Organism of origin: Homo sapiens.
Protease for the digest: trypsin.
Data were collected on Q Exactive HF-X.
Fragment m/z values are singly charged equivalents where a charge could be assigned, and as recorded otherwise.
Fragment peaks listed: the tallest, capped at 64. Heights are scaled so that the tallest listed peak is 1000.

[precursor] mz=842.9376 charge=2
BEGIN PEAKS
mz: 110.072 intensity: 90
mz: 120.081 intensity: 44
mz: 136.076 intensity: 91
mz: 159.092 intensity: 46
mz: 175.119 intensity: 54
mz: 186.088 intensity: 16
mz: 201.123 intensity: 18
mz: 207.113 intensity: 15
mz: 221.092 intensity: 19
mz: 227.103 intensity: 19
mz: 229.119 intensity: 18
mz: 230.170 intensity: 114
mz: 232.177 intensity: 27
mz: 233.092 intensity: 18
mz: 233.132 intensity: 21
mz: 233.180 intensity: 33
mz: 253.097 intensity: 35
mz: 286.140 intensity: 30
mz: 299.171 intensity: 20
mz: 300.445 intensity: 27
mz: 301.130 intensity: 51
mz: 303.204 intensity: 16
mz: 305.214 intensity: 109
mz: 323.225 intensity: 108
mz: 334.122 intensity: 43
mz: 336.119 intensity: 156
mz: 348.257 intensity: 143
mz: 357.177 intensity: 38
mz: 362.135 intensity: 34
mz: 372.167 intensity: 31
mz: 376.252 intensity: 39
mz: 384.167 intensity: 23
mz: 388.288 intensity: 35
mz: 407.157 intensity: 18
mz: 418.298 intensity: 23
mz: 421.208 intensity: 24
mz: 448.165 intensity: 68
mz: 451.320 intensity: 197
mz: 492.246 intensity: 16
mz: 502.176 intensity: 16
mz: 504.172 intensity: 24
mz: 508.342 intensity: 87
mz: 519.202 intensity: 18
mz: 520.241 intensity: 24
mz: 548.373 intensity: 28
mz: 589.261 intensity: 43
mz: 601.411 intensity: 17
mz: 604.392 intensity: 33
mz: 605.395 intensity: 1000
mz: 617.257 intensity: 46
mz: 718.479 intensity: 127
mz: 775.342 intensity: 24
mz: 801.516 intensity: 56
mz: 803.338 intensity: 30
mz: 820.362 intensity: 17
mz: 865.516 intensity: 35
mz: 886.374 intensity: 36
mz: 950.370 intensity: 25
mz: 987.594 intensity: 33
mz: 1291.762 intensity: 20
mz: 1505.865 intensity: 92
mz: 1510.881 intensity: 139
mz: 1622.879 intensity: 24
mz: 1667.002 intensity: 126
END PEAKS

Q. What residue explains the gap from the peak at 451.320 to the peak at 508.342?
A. gap=57.022; residue=glycine (G); residue mass=57.021

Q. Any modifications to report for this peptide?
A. Yes: oxidation on M8 and a TMTpro tag on K12.

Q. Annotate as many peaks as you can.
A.
y1+ +K(+304.21) 451.320
y2+ +G 508.342
y3+ +P 605.395
y4+ +I 718.479
y5+ +M(+15.99) 865.516
b2+ +YG 221.092
b3+ +D 336.119
b5+ +LA 520.241
b7+ +NW 820.362
y5-CH4SO+ 801.516
y6-CH4SO+ 987.594
b6-NH3+ 617.257
b7-NH3+ 803.338
b8-NH3+ 950.370
a5+ 492.246
int(AN) 186.088
int(DL-CO) 201.123
int(DL) 229.119
int(GDL) 286.140
int(LAN) 299.171
int(NW) 301.130
int(WM(+15.99)) 334.122
int(GDLA) 357.177
int(ANW) 372.167
int(NWM(+15.99)) 448.165
int(ANWM(+15.99)) 519.202
imm. Y 136.076
imm. W 159.092
cleaved tag 305.214

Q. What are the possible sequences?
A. YGDLANWM(+15.99)IPGK(+304.21), probability 99%

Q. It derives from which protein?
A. Succinyl-CoA:3-ketoacid coenzyme A transferase 1, mitochondrial (OXCT1, P55809), residues 407 to 418 (other genes whose proteins hold it: 1).

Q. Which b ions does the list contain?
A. b2, b3, b5 and b7.

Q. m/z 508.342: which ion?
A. m/z: 508.342 | Ion: y2+ | Description: the last 2 residues (GK), charge 1+

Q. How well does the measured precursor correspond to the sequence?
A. The calculated m/z comes out at 842.9380, for an error of -0.5 ppm.